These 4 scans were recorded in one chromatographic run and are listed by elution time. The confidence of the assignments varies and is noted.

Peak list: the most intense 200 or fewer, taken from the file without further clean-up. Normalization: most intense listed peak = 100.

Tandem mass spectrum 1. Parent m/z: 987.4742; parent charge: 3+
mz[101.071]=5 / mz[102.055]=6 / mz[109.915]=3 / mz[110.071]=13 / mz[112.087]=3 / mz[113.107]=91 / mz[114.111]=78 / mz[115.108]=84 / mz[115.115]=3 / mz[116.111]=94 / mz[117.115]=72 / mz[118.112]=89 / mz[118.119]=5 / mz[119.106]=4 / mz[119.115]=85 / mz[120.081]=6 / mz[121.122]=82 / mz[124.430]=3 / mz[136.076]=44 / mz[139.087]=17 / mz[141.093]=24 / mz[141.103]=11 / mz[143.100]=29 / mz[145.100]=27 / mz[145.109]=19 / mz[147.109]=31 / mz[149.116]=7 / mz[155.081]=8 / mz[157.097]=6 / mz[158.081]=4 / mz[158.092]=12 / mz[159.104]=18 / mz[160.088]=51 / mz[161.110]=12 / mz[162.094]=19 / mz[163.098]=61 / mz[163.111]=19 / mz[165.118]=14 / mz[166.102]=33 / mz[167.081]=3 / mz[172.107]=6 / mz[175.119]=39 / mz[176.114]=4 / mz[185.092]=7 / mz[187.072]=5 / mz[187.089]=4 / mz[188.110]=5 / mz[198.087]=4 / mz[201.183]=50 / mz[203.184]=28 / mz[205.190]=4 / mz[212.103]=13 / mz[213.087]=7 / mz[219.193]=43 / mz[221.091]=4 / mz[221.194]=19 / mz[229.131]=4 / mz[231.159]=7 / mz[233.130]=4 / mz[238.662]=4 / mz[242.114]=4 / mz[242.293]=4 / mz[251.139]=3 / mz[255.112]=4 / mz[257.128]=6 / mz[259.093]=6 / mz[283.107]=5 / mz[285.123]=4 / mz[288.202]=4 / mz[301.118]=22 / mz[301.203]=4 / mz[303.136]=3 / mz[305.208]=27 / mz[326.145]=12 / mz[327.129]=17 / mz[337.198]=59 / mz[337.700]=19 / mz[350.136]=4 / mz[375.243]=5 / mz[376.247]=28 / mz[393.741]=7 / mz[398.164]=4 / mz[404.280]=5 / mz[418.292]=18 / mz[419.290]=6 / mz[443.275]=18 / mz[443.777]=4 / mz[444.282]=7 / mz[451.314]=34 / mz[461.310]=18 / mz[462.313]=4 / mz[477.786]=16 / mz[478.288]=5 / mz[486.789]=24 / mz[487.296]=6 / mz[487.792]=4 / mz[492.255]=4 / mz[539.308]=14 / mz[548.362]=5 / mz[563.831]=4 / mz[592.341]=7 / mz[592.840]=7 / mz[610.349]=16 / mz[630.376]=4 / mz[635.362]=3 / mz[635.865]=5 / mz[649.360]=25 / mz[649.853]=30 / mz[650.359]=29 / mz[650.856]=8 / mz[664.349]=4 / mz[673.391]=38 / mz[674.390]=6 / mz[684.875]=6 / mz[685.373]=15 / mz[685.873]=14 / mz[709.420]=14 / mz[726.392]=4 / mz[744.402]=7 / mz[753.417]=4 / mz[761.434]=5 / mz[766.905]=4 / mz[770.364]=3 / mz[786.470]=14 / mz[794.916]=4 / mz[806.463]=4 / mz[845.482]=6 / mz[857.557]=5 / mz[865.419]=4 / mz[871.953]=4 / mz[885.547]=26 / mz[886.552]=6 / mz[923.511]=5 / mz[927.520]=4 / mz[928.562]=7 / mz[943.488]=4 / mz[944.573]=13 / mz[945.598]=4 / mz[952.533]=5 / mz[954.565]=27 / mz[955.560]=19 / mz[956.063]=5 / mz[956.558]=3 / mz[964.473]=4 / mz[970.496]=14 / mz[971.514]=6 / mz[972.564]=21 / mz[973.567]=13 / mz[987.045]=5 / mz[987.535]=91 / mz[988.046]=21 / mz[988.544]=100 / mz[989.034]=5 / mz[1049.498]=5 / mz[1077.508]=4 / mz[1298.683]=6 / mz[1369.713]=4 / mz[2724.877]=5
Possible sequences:
  (+304.21)-RPDIVSPGGNAYGEEM(+15.99)TATC(+57.02)LRDM - 75%
Marked peaks:
mz,ion
102.055,Imm-E
112.087,Imm-R-NH3
113.107,reporter ion
114.111,reporter ion
115.108,reporter ion
115.115,reporter ion
116.111,reporter ion
117.115,reporter ion
118.112,reporter ion
118.119,reporter ion
119.106,reporter ion
119.115,reporter ion
121.122,reporter ion
136.076,Imm-Y
212.103,int. PGG
231.159,b1 2+
242.114,int. SPG
326.145,int. PGGN
337.198,b3 2+
337.700,b3 2+ iso1
350.136,int. YGE
393.741,b4 2+
443.275,b5 2+
443.777,b5 2+ iso1
461.310,b1
462.313,b1 iso1
477.786,b6-H2O 2+
478.288,b6-H2O 2+ iso1
486.789,b6 2+
563.831,b8 2+
592.341,b9 2+
592.840,b9 2+ iso1
649.360,b10 2+
673.391,b3
674.390,b3 iso1
684.875,b11 2+
786.470,b4
794.916,b13 2+
885.547,b5
886.552,b5 iso1
944.573,a6
954.565,b6-H2O
972.564,b6
973.567,b6 iso1

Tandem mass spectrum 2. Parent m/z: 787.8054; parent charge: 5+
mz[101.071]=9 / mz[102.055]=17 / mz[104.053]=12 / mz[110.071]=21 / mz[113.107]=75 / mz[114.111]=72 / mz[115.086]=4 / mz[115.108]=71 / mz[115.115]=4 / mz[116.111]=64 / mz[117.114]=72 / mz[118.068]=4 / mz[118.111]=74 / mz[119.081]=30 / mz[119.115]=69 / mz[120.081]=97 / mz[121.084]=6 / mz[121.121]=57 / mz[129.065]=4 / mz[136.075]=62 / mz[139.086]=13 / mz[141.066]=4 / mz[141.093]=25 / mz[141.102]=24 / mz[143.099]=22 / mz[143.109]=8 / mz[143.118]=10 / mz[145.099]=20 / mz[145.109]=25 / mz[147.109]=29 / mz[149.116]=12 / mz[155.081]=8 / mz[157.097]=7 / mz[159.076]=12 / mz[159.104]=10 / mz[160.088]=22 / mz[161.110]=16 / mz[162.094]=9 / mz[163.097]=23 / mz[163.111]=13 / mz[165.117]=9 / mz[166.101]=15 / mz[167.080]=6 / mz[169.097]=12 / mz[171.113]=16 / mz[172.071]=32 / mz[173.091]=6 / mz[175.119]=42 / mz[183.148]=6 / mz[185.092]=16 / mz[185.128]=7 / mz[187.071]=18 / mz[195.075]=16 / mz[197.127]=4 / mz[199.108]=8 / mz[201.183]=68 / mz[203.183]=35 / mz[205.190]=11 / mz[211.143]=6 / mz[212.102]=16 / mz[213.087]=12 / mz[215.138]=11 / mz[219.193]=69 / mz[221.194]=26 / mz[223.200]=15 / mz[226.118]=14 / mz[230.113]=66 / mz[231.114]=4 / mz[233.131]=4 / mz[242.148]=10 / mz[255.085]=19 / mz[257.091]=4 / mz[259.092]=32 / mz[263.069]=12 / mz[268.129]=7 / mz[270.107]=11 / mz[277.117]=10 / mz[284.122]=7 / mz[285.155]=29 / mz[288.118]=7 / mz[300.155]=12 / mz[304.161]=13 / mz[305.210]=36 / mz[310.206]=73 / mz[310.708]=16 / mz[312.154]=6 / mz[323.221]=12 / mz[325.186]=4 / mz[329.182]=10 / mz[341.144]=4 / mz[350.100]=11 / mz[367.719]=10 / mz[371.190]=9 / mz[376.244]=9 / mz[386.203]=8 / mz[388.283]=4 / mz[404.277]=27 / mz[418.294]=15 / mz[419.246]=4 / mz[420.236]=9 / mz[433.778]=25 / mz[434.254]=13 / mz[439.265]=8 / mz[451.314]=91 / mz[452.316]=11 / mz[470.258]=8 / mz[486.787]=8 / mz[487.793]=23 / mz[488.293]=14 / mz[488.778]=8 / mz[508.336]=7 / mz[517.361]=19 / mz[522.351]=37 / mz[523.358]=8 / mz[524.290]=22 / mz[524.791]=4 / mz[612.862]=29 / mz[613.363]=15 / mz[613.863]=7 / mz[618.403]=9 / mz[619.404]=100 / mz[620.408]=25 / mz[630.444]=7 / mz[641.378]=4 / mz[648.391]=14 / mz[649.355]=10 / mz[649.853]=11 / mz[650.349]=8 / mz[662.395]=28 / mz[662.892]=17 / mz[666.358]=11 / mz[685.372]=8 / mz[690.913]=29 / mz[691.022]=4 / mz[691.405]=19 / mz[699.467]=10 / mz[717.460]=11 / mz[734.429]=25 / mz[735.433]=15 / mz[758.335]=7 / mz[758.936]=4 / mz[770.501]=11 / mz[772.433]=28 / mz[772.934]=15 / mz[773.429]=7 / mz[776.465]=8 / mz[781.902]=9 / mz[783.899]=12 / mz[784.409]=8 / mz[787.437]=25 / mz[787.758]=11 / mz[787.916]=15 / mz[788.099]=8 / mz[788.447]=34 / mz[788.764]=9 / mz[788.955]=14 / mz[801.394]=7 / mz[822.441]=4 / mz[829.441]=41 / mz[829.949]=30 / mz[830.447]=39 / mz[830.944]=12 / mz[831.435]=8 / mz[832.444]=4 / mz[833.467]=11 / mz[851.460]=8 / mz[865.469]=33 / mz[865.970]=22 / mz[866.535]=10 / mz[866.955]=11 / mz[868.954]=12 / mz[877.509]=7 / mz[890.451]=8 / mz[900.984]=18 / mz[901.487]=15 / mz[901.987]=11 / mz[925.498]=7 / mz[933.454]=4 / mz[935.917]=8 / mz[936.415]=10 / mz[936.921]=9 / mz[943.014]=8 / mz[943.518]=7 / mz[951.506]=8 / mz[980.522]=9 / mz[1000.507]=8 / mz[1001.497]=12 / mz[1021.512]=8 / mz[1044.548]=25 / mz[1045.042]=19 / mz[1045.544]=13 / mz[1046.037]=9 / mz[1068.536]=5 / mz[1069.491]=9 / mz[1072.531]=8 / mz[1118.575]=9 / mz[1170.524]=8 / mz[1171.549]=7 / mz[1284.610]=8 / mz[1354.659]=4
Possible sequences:
  (+304.21)-EK(+304.21)PFNVGYN(+0.98)AATGEFSDM(+15.99)FEAGIVDPAK(+304.21) via the M+1 peak - 90%
Modified residues: an iTRAQ 8-plex tag on the N-terminus, an iTRAQ 8-plex tag on K2, deamidation on N9, oxidation on M18 and an iTRAQ 8-plex tag on K28
Formula: C156[13C]21H269N40[15N]3O55S
Matched intensity: 45%
Protein: Chaperonin GroEL (groEL1, B0JUI2)
Residues whose order the peaks leave open: P3-N5, N9-A10, G13-E14, F15-V24
Marked peaks:
mz,ion
102.055,Imm-E
104.053,Imm-M
113.107,reporter ion
114.111,reporter ion
115.108,reporter ion
115.115,reporter ion
116.111,reporter ion
117.114,reporter ion
118.111,reporter ion
119.115,reporter ion
121.121,reporter ion
136.075,Imm-Y
212.102,int. ATG-H2O
230.113,int. ATG
231.114,int. ATG iso1
242.148,int. AGI
270.107,int. TGE-H2O
284.122,int. DPA
288.118,int. TGE
305.210,cleaved tag
310.206,y3 2+
310.708,y3 2+ iso1
312.154,int. VDP
350.100,int. SDM(+15.99)
367.719,y4 2+
371.190,int. EAGI
433.778,b2 2+
434.254,b1
451.314,y1
452.316,y1 iso1
522.351,y2
523.358,y2 iso1
612.862,b5 2+
613.363,b5 2+ iso1
613.863,b5 2+ iso2
619.404,y3
620.408,y3 iso1
662.395,b6 2+
662.892,b6 2+ iso1
690.913,b7 2+
734.429,y4
735.433,y4 iso1
772.433,b8 2+
772.934,b8 2+ iso1
773.429,b8 2+ iso2
865.469,b10 2+
865.970,b10 2+ iso1
900.984,b11 2+
901.487,b11 2+ iso1
901.987,b11 2+ iso2
951.506,b12 2+
1044.548,b14 2+
1045.042,b14 2+ iso1
1045.544,b14 2+ iso2
1046.037,b14 2+ iso3

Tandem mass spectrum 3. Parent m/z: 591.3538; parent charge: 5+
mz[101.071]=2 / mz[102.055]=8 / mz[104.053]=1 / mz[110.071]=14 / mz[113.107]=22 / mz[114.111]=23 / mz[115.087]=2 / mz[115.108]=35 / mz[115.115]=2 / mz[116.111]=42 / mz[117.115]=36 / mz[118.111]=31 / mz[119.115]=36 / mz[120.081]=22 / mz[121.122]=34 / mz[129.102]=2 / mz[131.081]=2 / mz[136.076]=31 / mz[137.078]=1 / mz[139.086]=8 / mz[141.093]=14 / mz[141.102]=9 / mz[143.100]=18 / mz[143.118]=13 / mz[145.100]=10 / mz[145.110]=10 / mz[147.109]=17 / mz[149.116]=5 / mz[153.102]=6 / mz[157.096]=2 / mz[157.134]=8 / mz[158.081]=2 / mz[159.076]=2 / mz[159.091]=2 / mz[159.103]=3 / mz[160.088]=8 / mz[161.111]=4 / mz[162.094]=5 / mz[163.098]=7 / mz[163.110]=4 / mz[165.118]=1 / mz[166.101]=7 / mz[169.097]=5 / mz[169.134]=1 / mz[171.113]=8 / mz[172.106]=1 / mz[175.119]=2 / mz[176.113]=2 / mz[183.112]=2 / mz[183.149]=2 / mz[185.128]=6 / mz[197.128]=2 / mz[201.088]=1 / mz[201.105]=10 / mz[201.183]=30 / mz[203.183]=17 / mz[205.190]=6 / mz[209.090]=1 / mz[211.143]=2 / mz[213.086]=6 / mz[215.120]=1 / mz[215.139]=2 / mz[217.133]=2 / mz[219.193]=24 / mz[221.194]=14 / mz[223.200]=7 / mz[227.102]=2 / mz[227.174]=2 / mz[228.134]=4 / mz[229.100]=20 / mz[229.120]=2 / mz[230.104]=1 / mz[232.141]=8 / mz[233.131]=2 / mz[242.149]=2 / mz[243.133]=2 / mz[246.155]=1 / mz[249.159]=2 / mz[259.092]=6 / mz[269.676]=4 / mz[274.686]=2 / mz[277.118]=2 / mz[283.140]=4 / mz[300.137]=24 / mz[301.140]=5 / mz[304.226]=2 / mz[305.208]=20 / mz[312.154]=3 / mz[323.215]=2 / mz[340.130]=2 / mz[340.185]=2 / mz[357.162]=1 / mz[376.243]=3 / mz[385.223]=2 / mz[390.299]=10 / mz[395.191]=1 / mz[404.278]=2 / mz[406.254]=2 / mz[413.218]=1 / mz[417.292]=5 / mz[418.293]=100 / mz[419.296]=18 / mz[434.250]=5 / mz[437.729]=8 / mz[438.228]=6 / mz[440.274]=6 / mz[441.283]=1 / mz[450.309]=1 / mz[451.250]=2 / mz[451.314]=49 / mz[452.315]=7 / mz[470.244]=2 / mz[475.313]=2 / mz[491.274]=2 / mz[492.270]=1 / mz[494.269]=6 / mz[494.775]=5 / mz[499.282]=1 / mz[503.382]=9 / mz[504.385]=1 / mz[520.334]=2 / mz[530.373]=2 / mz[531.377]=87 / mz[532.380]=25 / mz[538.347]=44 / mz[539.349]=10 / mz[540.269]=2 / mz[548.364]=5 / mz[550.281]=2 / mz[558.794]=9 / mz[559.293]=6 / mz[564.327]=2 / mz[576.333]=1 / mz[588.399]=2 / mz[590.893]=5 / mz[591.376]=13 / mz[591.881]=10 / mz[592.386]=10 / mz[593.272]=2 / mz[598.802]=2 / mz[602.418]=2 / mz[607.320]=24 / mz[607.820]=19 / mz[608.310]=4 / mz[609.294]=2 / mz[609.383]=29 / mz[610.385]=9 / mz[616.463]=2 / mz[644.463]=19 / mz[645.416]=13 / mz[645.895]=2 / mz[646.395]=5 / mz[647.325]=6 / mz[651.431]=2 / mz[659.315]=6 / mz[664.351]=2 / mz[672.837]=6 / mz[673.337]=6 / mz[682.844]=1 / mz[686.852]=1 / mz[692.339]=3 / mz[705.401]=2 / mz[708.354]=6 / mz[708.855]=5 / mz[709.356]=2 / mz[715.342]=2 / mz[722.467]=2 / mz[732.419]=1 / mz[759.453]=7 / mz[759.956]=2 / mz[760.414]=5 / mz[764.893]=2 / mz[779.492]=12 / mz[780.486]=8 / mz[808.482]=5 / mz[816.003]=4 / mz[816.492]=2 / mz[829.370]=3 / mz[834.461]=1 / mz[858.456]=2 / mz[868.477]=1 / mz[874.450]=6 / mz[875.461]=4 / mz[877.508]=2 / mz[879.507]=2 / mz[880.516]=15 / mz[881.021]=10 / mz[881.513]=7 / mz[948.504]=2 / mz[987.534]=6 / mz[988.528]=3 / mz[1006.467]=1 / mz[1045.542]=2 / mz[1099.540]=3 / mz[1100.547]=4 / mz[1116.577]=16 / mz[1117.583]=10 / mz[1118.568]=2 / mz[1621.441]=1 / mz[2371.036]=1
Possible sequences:
  (+304.21)-LIIPANINHLNLEPMAIGIASK(+304.21) via the M+2 peak - 99%
Modified residues: an iTRAQ 8-plex tag on the N-terminus and an iTRAQ 8-plex tag on K22
Formula: C120[13C]14H228N34[15N]2O35S
Matched intensity: 52%
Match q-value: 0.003
Protein: Phosphomethylpyrimidine synthase (thiC, B0JSK4)
Residues whose order the peaks leave open: P4-H9, L10-N11, P14-I17
Marked peaks:
mz,ion
102.055,Imm-E
104.053,Imm-M
110.071,Imm-H
113.107,reporter ion
114.111,reporter ion
115.108,reporter ion
115.115,reporter ion
116.111,reporter ion
117.115,reporter ion
118.111,reporter ion
119.115,reporter ion
121.122,reporter ion
242.149,int. AIG
269.676,y2 2+
283.140,int. PAN
300.137,int. PMA
301.140,int. PMA iso1
305.208,cleaved tag
340.185,int. LEP
390.299,a1
413.218,int. PMAI
418.293,b1
419.296,b1 iso1
451.314,y1
452.315,y1 iso1
470.244,int. PMAIG
503.382,a2
504.385,a2 iso1
520.334,y2-H2O
531.377,b2
532.380,b2 iso1
538.347,y2
539.349,y2 iso1
591.376,y3-H2O
609.383,y3
610.385,y3 iso1
616.463,a3
644.463,b3
645.895,b9 2+
646.395,b9 2+ iso1
647.325,int. PANINH
722.467,y4
759.453,b11 2+
759.956,b11 2+ iso1
779.492,y5
816.003,b12 2+
880.516,b13 2+
881.021,b13 2+ iso1

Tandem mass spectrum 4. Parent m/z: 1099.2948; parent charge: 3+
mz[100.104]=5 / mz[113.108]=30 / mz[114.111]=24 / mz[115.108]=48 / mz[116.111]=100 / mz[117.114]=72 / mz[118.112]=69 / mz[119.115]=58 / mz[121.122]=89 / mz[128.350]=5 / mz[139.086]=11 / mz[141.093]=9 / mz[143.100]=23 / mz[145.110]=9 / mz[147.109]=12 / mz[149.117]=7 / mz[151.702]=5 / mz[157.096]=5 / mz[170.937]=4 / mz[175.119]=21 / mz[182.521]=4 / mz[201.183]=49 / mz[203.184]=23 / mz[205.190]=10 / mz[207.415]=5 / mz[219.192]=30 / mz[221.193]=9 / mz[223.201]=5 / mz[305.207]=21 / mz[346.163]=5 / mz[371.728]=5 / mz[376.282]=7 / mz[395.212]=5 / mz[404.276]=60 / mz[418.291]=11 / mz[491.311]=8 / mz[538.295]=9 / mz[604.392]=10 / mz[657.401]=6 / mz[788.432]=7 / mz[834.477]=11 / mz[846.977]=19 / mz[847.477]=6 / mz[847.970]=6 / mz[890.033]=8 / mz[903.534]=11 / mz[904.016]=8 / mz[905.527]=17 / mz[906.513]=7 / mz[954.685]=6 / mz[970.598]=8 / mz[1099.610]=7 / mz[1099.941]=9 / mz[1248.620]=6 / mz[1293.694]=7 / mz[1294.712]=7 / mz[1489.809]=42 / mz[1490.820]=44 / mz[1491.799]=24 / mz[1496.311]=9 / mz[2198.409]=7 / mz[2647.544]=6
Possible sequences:
  (+304.21)-VSLTEAPEK(+304.21)EIPVC(+57.02)YSILQALGLR via the M+1 peak - 90%
Modified residues: an iTRAQ 8-plex tag on the N-terminus, an iTRAQ 8-plex tag on K9 and carbamidomethylation on C14
Formula: C134[13C]14H248N36[15N]2O43S
Matched intensity: 66%
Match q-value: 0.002
Protein: 4-hydroxy-3-methylbut-2-en-1-yl diphosphate synthase (ferredoxin) (ispG, B0JJJ8)
Residues whose order the peaks leave open: T4-E5, P7-E10, P12-V13, C14-Y15, S16-L18, Q19-L23
Marked peaks:
mz,ion
113.108,reporter ion
114.111,reporter ion
115.108,reporter ion
116.111,reporter ion
117.114,reporter ion
118.112,reporter ion
119.115,reporter ion
121.122,reporter ion
175.119,y1
376.282,a1
404.276,b1
491.311,b2
604.392,b3
657.401,y6
834.477,b5
846.977,b10 2+
847.477,b10 2+ iso1
903.534,b11 2+
905.527,b6
970.598,y9
1293.694,y11
1489.809,y13
1490.820,y13 iso1

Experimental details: The sample analysed here came from Microcystis aeruginosa. Sample details: strain: FACHB-905; material: cells; medium: BG-11 with varied phosphorus; time: 7 days; mixed conditions: phosphorus 5.4 mg/L (2 replicates), 0.054 mg/L (3 replicates), 0 mg/L (3 replicates); fraction: SCX fraction 9. The peptides come from proteins digested with trypsin. Instrument and fragmentation method: Q Exactive HF, HCD.